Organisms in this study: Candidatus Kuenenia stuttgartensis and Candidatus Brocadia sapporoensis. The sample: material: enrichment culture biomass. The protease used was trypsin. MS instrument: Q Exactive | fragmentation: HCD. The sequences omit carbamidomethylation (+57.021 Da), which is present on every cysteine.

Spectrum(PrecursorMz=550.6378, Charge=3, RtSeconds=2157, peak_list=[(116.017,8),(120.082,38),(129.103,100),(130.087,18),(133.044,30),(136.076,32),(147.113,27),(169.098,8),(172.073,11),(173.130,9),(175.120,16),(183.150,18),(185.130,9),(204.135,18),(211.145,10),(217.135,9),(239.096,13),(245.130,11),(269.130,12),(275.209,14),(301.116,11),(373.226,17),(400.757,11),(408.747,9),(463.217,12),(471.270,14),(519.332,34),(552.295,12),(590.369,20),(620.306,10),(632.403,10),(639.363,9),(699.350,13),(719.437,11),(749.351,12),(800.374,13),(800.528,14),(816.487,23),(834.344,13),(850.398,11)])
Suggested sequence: KYQEAETPLAPFKK (almost certain, 99%)
Elemental formula: C77H120N18O22
Calculated mass: 1648.8825 Da
Precursor error: +5.5 ppm
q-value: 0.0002
From protein: Uncharacterized protein (KsCSTR_06110, Q1PZY2)
Protein positions: 145-158
Order taken from the database: K1-A5, P8-L9, P11-F12
Annotated peaks:
129.103 → y1-H2O
120.082 → imm. F
519.332 → y4
136.076 → imm. Y
147.113 → y1
590.369 → y5
130.087 → y1-NH3
373.226 → internal-PFK
275.209 → y2
749.351 → b6
400.757 → y7++
850.398 → b7
620.306 → b5